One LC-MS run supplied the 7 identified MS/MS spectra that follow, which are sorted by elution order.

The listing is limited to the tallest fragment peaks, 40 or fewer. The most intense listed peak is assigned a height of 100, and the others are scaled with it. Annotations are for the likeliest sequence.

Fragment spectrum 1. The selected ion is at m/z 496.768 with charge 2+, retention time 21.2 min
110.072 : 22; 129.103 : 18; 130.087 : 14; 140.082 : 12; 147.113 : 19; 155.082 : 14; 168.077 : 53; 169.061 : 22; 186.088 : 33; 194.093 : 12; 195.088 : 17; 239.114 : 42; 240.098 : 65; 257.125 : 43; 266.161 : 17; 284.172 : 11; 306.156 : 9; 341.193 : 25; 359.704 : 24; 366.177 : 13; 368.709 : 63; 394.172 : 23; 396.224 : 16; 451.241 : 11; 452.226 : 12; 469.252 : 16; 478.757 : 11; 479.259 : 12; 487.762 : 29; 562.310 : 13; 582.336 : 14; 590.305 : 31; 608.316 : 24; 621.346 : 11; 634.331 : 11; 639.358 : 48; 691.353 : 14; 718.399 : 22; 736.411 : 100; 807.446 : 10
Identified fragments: H immonium (110.072); y1-H2O (129.103); y1-NH3 (130.087); y1 (147.113); int(PG) (155.082); b2-H2O (168.077); b2-NH3 (169.061); b2 (186.088); int(GH) (195.088); b3-H2O (239.114); b3-NH3 (240.098); b3 (257.125); y2-H2O (266.161); y2 (284.172); y3 (341.193); y7^2 (368.709); b5-NH3 (394.172); int(PGLQ) (396.224); y4-H2O (451.241); y4-NH3 (452.226); y4 (469.252); p-H2O^2 (487.762); y5 (582.336); int(PGLQGH) (590.305); b7-H2O (634.331); y6 (639.358); b8-H2O (691.353); y7 (736.411); y8 (807.446)
Likeliest peptide: QGAPGLQGHK (prob. 99%)
Chemical formula: C42H69N15O13
Taxon: Homo sapiens

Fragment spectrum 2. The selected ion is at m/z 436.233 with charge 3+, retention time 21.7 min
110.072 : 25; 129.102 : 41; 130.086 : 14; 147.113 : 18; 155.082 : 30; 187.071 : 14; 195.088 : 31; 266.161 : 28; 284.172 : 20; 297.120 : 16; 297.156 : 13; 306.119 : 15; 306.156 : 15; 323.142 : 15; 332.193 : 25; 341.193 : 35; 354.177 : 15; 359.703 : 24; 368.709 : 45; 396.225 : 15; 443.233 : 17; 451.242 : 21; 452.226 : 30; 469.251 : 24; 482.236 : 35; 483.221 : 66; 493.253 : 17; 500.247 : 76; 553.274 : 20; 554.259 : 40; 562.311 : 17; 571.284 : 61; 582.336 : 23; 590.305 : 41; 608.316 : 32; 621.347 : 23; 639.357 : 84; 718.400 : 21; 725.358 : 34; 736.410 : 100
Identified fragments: H immonium (110.072); y1-H2O (129.102); y1-NH3 (130.086); y1 (147.113); int(PG) (155.082); int(GE) (187.071); int(GH) (195.088); y2-H2O (266.161); y2 (284.172); b3-H2O (297.156); y3 (341.193); b8-H2O^2 (354.177); y7^2 (368.709); int(PGLQ) (396.225); y4-H2O (451.242); y4-NH3 (452.226); y4 (469.251); b5-H2O (482.236); b5-NH3 (483.221); b5 (500.247); b6-H2O (553.274); b6-NH3 (554.259); b6 (571.284); y5 (582.336); int(PGLQGH) (590.305); y6 (639.357); b8 (725.358); y7 (736.410)
Likeliest peptide: KGEQGAPGLQGHK (prob. 99%)
Chemical formula: C55H91N19O18
Taxon: Homo sapiens

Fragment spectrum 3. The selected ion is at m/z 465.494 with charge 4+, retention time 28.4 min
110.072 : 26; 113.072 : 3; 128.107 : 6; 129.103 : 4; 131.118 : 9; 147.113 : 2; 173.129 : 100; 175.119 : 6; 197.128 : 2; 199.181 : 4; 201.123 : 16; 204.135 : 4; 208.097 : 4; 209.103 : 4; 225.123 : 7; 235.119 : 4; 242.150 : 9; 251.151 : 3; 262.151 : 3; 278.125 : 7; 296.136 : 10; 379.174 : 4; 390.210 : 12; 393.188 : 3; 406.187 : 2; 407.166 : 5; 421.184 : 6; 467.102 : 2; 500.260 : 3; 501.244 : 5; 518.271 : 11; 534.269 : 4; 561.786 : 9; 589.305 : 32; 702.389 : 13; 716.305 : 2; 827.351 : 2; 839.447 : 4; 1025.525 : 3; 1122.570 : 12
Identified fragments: H immonium (110.072); a2 (173.129); y1 (175.119); b2 (201.123); int(AH) (209.103); int(HP) (235.119); int(LQ) (242.150); int(HL) (251.151); y2 (262.151); int(SAH-H2O) (278.125); int(SAH) (296.136); y4 (390.210); int(SAHP) (393.188); int(HPGE) (421.184); y5-H2O (500.260); y5-NH3 (501.244); y5 (518.271); int(PGEHL) (534.269); y11^2 (561.786); y6 (589.305); y7 (702.389); y8 (839.447); y11 (1122.570)
Likeliest peptide: SLLQSAHPGEHLAQGASR (prob. 99%)
Chemical formula: C78H127N27O26
Taxon: Homo sapiens

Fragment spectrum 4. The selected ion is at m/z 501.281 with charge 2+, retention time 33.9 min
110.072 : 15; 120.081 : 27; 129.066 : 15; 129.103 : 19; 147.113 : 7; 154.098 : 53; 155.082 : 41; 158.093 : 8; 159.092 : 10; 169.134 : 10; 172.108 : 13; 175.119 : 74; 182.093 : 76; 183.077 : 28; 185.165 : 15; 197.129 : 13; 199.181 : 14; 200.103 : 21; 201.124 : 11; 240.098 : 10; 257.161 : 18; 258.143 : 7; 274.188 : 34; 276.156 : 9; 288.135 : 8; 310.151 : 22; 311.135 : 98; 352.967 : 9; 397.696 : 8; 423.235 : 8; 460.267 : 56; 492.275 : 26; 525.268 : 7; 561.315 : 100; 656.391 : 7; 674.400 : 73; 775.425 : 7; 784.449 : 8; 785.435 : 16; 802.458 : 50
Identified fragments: y1-NH3 (158.093); W immonium (159.092); a2 (172.108); y1 (175.119); b2-H2O (182.093); b2-NH3 (183.077); b2 (200.103); y2-NH3 (257.161); y2 (274.188); int(TW) (288.135); b3-H2O (310.151); b3-NH3 (311.135); b4-H2O (423.235); y3 (460.267); p-H2O^2 (492.275); b5-NH3 (525.268); y4 (561.315); y5-H2O (656.391); y5 (674.400); y6-H2O (784.449); y6-NH3 (785.435); y6 (802.458)
Likeliest peptide: QAQLTWVR (prob. 99%)
Chemical formula: C45H72N14O12
Taxon: Homo sapiens

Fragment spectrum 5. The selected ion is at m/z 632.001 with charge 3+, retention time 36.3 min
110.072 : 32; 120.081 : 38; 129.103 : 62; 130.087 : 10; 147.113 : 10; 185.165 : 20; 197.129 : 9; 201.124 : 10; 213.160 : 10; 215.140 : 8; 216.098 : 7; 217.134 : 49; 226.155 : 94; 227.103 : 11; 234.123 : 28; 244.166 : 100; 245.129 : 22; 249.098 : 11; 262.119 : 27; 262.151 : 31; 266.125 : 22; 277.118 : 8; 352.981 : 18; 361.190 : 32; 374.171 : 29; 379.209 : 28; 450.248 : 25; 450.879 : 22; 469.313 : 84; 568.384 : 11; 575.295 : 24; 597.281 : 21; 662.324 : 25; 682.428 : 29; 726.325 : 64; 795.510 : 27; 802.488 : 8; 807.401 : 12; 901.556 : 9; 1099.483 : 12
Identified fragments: H immonium (110.072); F immonium (120.081); y1-H2O (129.103); y1-NH3 (130.087); y1 (147.113); int(VP) (197.129); int(PF-CO) (217.134); y2-H2O (226.155); int(EP) (227.103); y2 (244.166); int(PF) (245.129); b2-NH3 (249.098); b2 (266.125); int(FE) (277.118); int(EPF) (374.171); b3 (379.209); b4 (450.248); y4 (469.313); y5 (568.384); b5 (597.281); b6-CH4SO (662.324); y6 (682.428); b6 (726.325); y7 (795.510); b9 (1099.483)
Likeliest peptide: HQIAM[Oxidation]EPFEINVPKPK (prob. 99%)
Chemical formula: C86H136N22O24S
Taxon: Homo sapiens

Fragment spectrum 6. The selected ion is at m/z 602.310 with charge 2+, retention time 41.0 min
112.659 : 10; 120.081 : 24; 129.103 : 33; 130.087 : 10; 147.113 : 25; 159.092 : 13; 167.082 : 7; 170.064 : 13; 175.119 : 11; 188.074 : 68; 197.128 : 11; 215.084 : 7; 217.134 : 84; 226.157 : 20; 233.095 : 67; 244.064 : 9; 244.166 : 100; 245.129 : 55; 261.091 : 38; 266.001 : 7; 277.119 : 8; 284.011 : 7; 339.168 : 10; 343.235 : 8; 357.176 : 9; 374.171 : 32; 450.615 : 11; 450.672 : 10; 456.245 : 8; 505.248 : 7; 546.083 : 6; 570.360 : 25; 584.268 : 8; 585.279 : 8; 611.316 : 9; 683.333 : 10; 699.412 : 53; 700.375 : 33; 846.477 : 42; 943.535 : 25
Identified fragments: F immonium (120.081); y1-H2O (129.103); y1-NH3 (130.087); y1 (147.113); int(VP) (197.128); int(PF-CO) (217.134); y2-H2O (226.157); a2 (233.095); y2 (244.166); int(PF) (245.129); b2 (261.091); int(FE) (277.119); int(EIN-H2O) (339.168); y3 (343.235); int(EIN) (357.176); int(EPF) (374.171); int(EINV) (456.245); y5 (570.360); y6 (699.412); y7 (846.477); y8 (943.535)
Likeliest peptide: MEPFEINVPK (prob. 99%)
Chemical formula: C55H86N12O16S
Taxon: Homo sapiens

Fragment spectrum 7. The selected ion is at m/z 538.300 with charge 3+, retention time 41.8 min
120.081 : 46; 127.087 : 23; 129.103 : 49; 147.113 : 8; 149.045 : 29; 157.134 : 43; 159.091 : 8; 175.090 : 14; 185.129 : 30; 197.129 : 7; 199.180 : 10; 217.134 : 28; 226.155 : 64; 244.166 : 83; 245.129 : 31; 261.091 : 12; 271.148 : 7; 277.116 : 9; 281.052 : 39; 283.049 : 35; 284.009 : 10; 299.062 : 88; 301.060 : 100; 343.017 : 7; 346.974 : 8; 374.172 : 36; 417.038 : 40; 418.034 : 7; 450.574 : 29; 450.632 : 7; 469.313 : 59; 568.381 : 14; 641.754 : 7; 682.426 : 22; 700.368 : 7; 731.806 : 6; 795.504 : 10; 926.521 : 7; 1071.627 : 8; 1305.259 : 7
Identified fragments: F immonium (120.081); y1-H2O (129.103); y1 (147.113); a2 (157.134); b2 (185.129); y2-H2O (226.155); y2 (244.166); int(EPF) (374.172); y4 (469.313); y5 (568.381); y6 (682.426); int(PFEINV) (700.368); y7 (795.504); y9 (1071.627)
Likeliest peptide: IAMEPFEINVPKPK (prob. 99%)
Chemical formula: C75H121N17O20S
Taxon: Homo sapiens

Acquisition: Organism: Homo sapiens. Fragmentation: HCD.